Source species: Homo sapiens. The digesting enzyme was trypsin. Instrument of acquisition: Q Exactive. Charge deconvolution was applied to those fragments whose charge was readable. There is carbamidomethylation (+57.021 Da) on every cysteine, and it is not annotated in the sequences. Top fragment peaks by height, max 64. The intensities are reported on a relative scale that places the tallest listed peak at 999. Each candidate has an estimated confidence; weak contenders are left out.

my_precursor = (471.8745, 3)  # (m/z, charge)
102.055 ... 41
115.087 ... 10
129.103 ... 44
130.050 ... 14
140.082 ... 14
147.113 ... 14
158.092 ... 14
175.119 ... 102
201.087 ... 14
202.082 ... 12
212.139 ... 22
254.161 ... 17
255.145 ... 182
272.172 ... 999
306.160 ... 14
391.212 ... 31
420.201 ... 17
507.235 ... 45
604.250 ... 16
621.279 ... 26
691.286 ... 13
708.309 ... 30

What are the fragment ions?
175.119 (y1 +R); 306.160 (y2 +M); 420.201 (y3 +N); 507.235 (y4 +S); 621.279 (y5 +N); 708.309 (y6 +S); 158.092 (y1-NH3); 604.250 (y5-NH3); 691.286 (y6-NH3); 212.139 (b2-CH4SO); 102.055 (E immonium)

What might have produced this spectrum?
{"M[+15.9949]KTEAESNSNMR": "99%"}

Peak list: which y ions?
y1, y2, y3, y4, y5 and y6.

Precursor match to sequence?
m/z calculated: 471.8747. Resulting error: -0.5 ppm.